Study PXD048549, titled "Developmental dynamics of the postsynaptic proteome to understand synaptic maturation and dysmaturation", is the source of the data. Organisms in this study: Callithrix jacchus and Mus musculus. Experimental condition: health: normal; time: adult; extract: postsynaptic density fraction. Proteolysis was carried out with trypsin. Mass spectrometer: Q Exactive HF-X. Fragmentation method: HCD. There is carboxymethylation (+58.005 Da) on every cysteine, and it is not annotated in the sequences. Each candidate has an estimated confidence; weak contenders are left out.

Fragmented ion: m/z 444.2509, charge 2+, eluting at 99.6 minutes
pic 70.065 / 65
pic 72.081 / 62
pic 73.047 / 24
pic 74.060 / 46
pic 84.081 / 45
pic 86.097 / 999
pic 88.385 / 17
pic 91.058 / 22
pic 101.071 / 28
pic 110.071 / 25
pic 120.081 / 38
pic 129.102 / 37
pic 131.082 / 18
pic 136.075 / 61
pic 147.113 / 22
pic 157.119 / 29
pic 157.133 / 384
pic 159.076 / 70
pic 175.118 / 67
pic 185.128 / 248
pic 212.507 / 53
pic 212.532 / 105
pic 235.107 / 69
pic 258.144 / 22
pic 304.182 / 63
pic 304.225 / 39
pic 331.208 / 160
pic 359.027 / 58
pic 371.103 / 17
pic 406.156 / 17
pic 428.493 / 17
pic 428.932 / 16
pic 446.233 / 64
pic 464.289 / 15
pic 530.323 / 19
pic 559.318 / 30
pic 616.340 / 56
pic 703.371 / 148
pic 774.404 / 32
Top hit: LASGLDGVR
ID confidence: confident, 99%
Modifications: none
Formula: C37H66N12O13
Calculated monoisotopic mass: 886.4872 Da
Precursor mass error: +0.0 ppm
Cleavages seen: 7 of 8
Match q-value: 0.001
Organism: Callithrix jacchus
Observed mass: 886.487 Da
Residues whose order the peaks leave open: G7-V8
Peak labels:
72.081 → imm V
86.097 → imm L/I
131.082 → int AS-CO
157.133 → a2+
159.076 → int AS
175.118 → y1+
185.128 → b2+
258.144 → int SGL
331.208 → y3+
446.233 → y4+
559.318 → y5+
616.340 → y6+
703.371 → y7+
774.404 → y8+